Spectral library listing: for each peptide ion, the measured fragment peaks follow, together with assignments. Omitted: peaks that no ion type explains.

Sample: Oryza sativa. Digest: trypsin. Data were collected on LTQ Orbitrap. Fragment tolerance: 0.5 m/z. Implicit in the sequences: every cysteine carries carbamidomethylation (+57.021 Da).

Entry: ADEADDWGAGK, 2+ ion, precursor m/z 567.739
Mz = 187.1, height = 9, id = b(2)
Mz = 204.2, height = 9, id = y(2)
Mz = 275.3, height = 4, id = y(3)
Mz = 316.1, height = 12, id = b(3)
Mz = 332.3, height = 24, id = y(4)
Mz = 369.1, height = 13, id = b(4)-H2O
Mz = 474.7, height = 11, id = y(9) 2+
Mz = 484.1, height = 4, id = b(5)-H2O
Mz = 502.2, height = 12, id = b(5)
Mz = 518.4, height = 20, id = y(5)
Mz = 532.2, height = 5, id = y(10) 2+
Mz = 558.6, height = 61, id = p-H2O 2+
Mz = 617.1, height = 7, id = b(6)
Mz = 633.4, height = 19, id = y(6)
Mz = 730.3, height = 12, id = y(7)-H2O
Mz = 731.2, height = 25, id = y(7)-NH3
Mz = 732.2, height = 4, id = y(7)-NH3 iso1
Mz = 748.2, height = 100, id = y(7)
Mz = 749.3, height = 9, id = y(7) iso1
Mz = 785.2, height = 5, id = b(7)-H2O
Mz = 803.2, height = 17, id = b(7)
Mz = 819.2, height = 46, id = y(8)
Mz = 930.5, height = 5, id = y(9)-H2O
Mz = 931.3, height = 15, id = b(9)
Mz = 948.3, height = 35, id = y(9)
Reliability: very high